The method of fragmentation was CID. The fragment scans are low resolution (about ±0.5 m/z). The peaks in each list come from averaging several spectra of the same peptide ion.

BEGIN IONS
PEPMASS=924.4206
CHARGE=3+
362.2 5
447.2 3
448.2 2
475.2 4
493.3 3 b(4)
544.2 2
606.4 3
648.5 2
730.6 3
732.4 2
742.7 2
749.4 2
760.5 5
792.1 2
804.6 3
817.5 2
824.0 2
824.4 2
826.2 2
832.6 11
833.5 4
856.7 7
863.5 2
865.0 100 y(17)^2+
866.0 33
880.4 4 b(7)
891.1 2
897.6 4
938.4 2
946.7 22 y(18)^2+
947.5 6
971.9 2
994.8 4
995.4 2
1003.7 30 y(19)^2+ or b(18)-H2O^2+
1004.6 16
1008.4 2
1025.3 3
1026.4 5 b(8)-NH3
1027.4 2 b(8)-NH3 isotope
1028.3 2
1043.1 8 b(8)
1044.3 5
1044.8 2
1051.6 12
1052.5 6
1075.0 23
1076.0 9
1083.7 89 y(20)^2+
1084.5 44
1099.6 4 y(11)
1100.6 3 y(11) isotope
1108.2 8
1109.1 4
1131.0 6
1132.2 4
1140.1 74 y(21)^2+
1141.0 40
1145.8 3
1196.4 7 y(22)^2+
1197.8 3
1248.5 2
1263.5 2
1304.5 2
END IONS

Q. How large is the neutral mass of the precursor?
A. Take the m/z, subtract 1.00728, multiply what remains by 3, and you get 2770.240 Da.

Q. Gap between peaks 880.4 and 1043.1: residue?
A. For a gap of 162.7, the match is tyrosine (Y), with residue mass 163.1.

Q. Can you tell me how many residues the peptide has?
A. Its length is 25 residues.

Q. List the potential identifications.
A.
#1 YDTIIC[+57.0215]NYPNGDM[+15.9949]VGHTGVMEAAVK - 0.90
#2 YDTIIC[+57.0215]NYPNGDMVGHTGVM[+15.9949]EAAVK - 0.05
Localization is not certain.

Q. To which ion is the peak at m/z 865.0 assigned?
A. m/z: 865.0 | Ion: y(17)^2+ | Description: the last 17 residues (PNGDMVGHTGVMEAAVK), charge 2+